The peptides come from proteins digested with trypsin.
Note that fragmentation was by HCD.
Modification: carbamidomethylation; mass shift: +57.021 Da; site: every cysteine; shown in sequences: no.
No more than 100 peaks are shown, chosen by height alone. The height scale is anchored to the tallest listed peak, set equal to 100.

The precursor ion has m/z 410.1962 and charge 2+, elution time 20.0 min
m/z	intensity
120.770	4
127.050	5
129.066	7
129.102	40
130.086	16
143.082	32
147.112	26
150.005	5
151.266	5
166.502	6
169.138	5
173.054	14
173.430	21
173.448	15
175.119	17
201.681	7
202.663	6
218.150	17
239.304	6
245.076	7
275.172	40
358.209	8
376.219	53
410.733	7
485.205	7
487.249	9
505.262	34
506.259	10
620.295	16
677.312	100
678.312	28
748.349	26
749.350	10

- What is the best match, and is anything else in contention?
  AAGDETGAK, 0.99

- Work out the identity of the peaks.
  internal AG 129.066, y1-H2O 129.102, y1-NH3 130.086, b2 143.082, y1 147.112, internal GD 173.054, y2 218.150, internal DE 245.076, y3 275.172, y4-H2O 358.209, y4 376.219, y5-H2O 487.249, y5 505.262, y6 620.295, y7 677.312, y7 M+1 678.312, y8 748.349, y8 M+1 749.350

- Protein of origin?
  Small ribosomal subunit protein eS1 (Rps3a, P97351), residues 241 to 249; it is shared, with other genes numbering 1.

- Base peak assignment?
  mz=677.312; ion=y7; description=the last 7 residues (GDETGAK), charge 1+

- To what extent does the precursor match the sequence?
  Theoretical m/z 410.1958; mass error +1.0 ppm.

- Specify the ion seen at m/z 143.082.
  The peak at m/z 143.082 is the ion b2, which here means the first 2 residues (AA), charge 1+.